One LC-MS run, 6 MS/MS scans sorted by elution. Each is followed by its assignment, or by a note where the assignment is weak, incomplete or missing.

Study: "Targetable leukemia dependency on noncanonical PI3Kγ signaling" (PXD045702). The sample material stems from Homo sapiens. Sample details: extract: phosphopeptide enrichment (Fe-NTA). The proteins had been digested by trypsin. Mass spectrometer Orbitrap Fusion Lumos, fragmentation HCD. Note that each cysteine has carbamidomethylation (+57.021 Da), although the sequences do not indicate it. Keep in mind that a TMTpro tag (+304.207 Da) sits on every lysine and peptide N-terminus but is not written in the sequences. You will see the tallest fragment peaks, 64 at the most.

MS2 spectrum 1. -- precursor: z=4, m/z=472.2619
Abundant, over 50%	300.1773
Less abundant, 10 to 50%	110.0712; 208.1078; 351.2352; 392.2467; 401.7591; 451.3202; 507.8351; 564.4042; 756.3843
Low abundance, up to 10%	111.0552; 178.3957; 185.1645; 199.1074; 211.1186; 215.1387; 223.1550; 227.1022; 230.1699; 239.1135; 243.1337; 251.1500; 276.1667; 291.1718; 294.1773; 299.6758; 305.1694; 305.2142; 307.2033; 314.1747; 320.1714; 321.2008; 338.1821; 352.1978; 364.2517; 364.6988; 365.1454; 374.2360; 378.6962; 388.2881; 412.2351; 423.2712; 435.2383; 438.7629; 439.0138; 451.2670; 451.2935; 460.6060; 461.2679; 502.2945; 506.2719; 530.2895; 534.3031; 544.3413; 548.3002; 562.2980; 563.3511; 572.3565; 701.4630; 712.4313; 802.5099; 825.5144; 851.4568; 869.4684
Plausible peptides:
  SSS[Phospho]PELVTHLK (prob. 0.75)
  SS[Phospho]SPELVTHLK (prob. 0.20)
Marked peaks for the first candidate:
110.0712  imm H
199.1074  int PE-28
211.1186  int TH-28
215.1387  int EL-28
223.1550  int HL-28
227.1022  int PE
239.1135  int TH
243.1337  int EL
251.1500  int HL
305.2142  tag ion
320.1714  int VTH-18
338.1821  int VTH
351.2352  y3^2
352.1978  int THL
364.2517  a1
392.2467  b1
401.7591  y4^2
451.2670  int LVTH
451.2935  y5^2
451.3202  y1
461.2679  b2-18
507.8351  y6^2
548.3002  b3-98
563.3511  y7-18^2
564.4042  y2
572.3565  y7^2
701.4630  y3
802.5099  y4

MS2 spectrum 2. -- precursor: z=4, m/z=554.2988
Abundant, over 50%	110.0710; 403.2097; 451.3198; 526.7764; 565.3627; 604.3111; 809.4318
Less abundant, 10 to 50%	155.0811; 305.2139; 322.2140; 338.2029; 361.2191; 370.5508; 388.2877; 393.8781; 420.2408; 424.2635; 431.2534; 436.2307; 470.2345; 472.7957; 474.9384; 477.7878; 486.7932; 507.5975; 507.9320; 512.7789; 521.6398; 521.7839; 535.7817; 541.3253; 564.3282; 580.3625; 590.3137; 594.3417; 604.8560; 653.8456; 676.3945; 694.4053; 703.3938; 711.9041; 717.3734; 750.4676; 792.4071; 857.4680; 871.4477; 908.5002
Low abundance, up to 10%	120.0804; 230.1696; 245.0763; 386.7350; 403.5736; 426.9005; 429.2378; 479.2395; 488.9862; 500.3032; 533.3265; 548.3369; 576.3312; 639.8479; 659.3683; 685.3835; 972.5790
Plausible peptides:
  RLS[Phospho]ESLHVVDENK (prob. 0.98)
Elemental formula: C80[13C]14H159N22[15N]4O32P | Error: -1.9 ppm
Marked peaks:
110.0710  imm H
245.0763  int DE
305.2139  tag ion
322.2140  b3-98^2
386.7350  b4-98^2
403.2097  b7^3
436.2307  b8^3
451.3198  y1
470.2345  b5-18^2
479.2395  b5^2
486.7932  b6-98^2
507.5975  b10^3
507.9320  b10^3+i
526.7764  b6-18^2
535.7817  b6^2
548.3369  y2-17
565.3627  y2
604.3111  b7^2
604.8560  b8-98^2
653.8456  b8^2
676.3945  y3-18
694.4053  y3
711.9041  b10-98^2
792.4071  y4-17
809.4318  y4
908.5002  y5
972.5790  b6-98

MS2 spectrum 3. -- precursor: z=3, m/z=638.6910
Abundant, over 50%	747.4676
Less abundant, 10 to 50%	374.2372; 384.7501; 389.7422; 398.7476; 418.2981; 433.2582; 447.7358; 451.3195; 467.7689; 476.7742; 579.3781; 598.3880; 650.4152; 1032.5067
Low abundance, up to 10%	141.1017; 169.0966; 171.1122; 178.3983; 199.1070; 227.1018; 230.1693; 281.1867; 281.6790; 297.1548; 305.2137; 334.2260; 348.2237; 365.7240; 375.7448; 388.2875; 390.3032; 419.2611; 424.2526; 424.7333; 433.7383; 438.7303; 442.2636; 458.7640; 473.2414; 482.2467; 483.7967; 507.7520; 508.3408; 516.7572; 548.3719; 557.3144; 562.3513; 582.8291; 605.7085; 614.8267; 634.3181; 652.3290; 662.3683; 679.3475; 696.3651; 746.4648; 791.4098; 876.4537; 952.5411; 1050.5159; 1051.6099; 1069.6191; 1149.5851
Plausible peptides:
  LPT[Phospho]PTSSVPAQK (prob. 0.99)
Elemental formula: C70[13C]14H143N16[15N]4O27P | Error: -0.4 ppm
Marked peaks:
141.1017  int PA-28
169.0966  int PA
171.1122  int PT-28
199.1070  int PT
281.6790  y2-17^2
297.1548  int PAQ
305.2137  tag ion
365.7240  y4-17^2
374.2372  y4^2
390.3032  a1
418.2981  b1
451.3195  y1
562.3513  y2-17
579.3781  y2
598.3880  b3-98
650.4152  y3
696.3651  b3
747.4676  y4
876.4537  b5-18
1050.5159  b7-18
1069.6191  b8-98
1149.5851  b8-18

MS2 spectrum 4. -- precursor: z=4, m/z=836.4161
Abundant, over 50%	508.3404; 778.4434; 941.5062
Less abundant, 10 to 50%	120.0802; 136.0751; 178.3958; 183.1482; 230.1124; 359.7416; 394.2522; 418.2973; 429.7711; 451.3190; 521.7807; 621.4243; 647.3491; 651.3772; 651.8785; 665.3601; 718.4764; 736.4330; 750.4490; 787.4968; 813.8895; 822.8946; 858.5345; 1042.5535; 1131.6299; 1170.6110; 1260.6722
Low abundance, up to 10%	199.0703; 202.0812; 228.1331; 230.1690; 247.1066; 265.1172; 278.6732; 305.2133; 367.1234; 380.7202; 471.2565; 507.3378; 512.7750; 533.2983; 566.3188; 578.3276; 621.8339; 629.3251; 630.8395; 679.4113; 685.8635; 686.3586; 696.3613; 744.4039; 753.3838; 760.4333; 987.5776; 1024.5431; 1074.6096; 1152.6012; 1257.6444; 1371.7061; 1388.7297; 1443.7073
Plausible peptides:
  ICSIYTQSGENSLVQEGSEAS[Phospho]PIGK (prob. 0.99)
Elemental formula: C127[13C]14H231N32[15N]4O52PS | Error: +0.2 ppm
Marked peaks:
136.0751  imm Y
202.0812  int NS
228.1331  int VQ
230.1124  int TQ
247.1066  int YT-18
265.1172  int YT
305.2133  tag ion
359.7416  y4^2
394.2522  y5-98^2
418.2973  b1
429.7711  y6-98^2
451.3190  y1
508.3404  y2
566.3188  y9-98^2
578.3276  b2
621.4243  y3
630.8395  y10-98^2
647.3491  b3-18
665.3601  b3
718.4764  y4
744.4039  y12-98^2
750.4490  a4
760.4333  b4-18
778.4434  b4
787.4968  y5-98
858.5345  y6-98
941.5062  b5
987.5776  y7-98
1024.5431  b6-18
1042.5535  b6
1074.6096  y8-98
1131.6299  y9-98
1152.6012  b7-18
1170.6110  b7
1257.6444  b8
1260.6722  y10-98
1388.7297  y11-98
1443.7073  b10

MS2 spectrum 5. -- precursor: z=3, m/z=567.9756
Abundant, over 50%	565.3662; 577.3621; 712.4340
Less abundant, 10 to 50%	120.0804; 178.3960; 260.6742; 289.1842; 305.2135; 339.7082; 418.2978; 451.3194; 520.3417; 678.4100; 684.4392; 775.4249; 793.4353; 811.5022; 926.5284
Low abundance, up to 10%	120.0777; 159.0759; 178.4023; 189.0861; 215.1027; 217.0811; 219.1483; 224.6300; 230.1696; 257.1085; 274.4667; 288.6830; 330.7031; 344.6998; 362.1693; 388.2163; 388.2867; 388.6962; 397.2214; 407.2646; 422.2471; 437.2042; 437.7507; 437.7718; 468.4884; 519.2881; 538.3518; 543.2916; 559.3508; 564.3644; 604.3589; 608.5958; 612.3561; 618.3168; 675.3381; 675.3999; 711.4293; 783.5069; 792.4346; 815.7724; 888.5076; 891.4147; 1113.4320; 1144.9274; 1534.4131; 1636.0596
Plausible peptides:
  LFFVDTGS[Phospho]K (prob. 0.99)
Elemental formula: C64[13C]14H123N12[15N]4O23P | Error: +0.8 ppm
Marked peaks:
120.0804  imm F
159.0759  int TG
189.0861  int DT-28
215.1027  int VD
217.0811  int DT
260.6742  y2-98^2
289.1842  y3-98^2
305.2135  tag ion
339.7082  y4-98^2
362.1693  int FVD
388.6962  y4^2
397.2214  y5-98^2
418.2978  b1
437.2042  y5-18^2
451.3194  y1
520.3417  y2-98
565.3662  b2
577.3621  y3-98
618.3168  y2
675.3381  y3
678.4100  y4-98
684.4392  a3
712.4340  b3
783.5069  a4
793.4353  y5-98
811.5022  b4
891.4147  y5
926.5284  b5

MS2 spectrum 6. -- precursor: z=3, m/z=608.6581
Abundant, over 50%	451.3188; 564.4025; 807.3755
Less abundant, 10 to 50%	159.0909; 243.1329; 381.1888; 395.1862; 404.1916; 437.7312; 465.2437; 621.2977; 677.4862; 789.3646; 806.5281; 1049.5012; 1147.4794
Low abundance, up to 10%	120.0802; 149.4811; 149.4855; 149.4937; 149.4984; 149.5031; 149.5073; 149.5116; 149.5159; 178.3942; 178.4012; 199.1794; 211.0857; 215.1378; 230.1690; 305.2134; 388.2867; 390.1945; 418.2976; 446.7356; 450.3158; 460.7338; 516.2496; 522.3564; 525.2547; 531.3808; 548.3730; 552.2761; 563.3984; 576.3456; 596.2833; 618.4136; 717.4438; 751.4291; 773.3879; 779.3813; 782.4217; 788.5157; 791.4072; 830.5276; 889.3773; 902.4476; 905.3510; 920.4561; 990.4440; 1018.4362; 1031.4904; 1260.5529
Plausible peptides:
  CSS[Phospho]WIELIK (prob. 0.98)
Elemental formula: C67[13C]14H133N14[15N]4O24PS | Error: -1.4 ppm
Marked peaks:
159.0909  imm W
215.1378  int IE-28
243.1329  int IE
305.2134  tag ion
451.3188  y1
465.2437  b1
552.2761  b2
564.4025  y2
621.2977  b3-98
677.4862  y3
788.5157  y4-18
806.5281  y4
807.3755  b4-98
905.3510  b4
920.4561  b5-98
990.4440  a5
1018.4362  b5
1049.5012  b6-98
1147.4794  b6
1260.5529  b7